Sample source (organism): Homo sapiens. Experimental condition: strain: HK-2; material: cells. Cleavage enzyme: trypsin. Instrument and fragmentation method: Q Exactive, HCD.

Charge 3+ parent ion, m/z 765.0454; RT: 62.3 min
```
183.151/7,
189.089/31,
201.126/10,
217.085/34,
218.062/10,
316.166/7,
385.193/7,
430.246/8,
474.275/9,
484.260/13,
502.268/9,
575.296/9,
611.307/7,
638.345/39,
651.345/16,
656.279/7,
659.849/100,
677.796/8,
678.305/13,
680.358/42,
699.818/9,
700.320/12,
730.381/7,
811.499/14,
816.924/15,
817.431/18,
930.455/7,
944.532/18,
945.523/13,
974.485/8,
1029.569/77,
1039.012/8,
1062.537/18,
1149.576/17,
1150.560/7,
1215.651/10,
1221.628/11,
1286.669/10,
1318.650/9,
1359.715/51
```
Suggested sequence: SEEDSLSSVPISPYKDEPWK
Conf.: 0.90
Molecular formula: C102H153N23O37; Protein: Small ribosomal subunit protein mS40 (MRPS18B, Q9Y676); Protein positions: 38-57; Measured neutral mass: 2292.114 Da; Cleavage: one end was not made by the enzyme; Stretches of unproven order: S1-E2, D4-L6, S7-V9, P10-I11, P13-E17, P18-K20
Labelled peaks:
| m/z | ion |
|---|---|
| 189.089 | a2 |
| 217.085 | b2 |
| 316.166 | y2-NH3 |
| 430.246 | y3 |
| 575.296 | y9++ |
| 680.358 | y11++ |
| 816.924 | y14++ |
| 817.431 | y14++ isotope |
| 974.485 | y17++ |
| 1039.012 | y18++ |
| 1062.537 | y8 |
| 1149.576 | y9 |
| 1359.715 | y11 |